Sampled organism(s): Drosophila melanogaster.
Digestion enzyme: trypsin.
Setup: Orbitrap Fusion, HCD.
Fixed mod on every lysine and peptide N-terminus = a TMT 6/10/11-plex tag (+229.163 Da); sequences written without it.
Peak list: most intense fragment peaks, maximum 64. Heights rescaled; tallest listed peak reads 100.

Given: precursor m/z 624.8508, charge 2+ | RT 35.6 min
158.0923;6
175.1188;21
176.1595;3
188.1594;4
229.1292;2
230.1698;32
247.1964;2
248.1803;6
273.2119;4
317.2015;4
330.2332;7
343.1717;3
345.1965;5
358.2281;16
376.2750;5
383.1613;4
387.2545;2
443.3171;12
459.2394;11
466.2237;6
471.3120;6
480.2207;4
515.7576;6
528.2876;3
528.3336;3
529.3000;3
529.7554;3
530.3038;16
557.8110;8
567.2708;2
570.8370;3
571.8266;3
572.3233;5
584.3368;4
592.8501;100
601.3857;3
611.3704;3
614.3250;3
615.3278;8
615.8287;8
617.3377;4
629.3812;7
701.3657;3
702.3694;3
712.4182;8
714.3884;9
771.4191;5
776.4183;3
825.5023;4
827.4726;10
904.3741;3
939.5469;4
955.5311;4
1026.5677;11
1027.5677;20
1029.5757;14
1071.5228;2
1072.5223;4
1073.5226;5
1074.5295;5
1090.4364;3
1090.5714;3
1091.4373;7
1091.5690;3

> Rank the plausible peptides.
QIGTM(ox)LNAR
How sure: high

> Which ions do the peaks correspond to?
  158.09 y1-NH3
  175.12 y1
  229.13 y2-NH3
  230.17 tag ion
  330.23 a1
  343.17 y3-NH3
  358.23 b1
  443.32 a2
  471.31 b2
  528.33 b3
  592.85 p-CH4SO(2+)
  601.39 a4
  611.37 b4-H2O
  629.38 b4
  712.42 b5-CH4SO
  714.39 y7-CH4SO
  776.42 b5
  825.50 b6-CH4SO
  827.47 y8-CH4SO
  939.55 b7-CH4SO

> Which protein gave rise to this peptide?
Vesicle-fusing ATPase 1 (comt, P46461), residues 272 to 280 (not unique: other genes encoding it, 2).